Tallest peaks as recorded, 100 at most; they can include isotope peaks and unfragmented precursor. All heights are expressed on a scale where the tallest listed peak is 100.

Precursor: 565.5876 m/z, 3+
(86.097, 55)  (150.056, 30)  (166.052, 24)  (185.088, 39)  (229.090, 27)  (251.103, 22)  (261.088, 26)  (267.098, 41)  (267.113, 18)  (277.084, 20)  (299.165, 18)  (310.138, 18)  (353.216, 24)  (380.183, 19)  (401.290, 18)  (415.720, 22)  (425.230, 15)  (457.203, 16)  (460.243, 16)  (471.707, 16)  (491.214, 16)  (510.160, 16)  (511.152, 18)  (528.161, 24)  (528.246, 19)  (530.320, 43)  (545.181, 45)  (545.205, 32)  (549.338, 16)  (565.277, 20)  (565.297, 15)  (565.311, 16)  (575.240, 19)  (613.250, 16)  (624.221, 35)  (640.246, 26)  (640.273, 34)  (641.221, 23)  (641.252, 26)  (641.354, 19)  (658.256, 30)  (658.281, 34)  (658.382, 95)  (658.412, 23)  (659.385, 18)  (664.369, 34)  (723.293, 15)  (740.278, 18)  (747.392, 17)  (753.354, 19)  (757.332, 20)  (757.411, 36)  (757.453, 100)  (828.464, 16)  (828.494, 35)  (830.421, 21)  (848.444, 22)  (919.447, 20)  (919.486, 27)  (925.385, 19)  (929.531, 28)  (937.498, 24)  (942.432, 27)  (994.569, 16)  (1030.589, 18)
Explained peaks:
166.052 → y1
267.098 → y2
380.183 → y3
640.273 → y5
753.354 → y6
229.090 → b2
545.205 → b5
658.281 → b6
942.432 → b9
491.214 → y4-H2O
528.161 → b5-NH3
641.252 → b6-NH3
925.385 → b9-NH3
86.097 → Imm-L/I
Putative IDs:
1. NNSNDIVNAIMELTM[Oxidation] (confidence 95%)
Mods: oxidation on M15; Theoretical neutral mass: 1693.7651 Da; Precursor error: -14.2 ppm; Explained intensity: 23%; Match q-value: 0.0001; Protein's organism: Homo sapiens; Precursor neutral mass: 1693.741 Da

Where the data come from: Species of origin: Homo sapiens. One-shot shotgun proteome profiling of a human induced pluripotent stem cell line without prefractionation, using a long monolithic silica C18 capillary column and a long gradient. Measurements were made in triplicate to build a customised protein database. Conditions of this sample: strain: 201B7 induced pluripotent stem cell line (passage 32); material: cell lysate tryptic digest. The proteins underwent trypsin digestion. Instrument = TripleTOF 5600.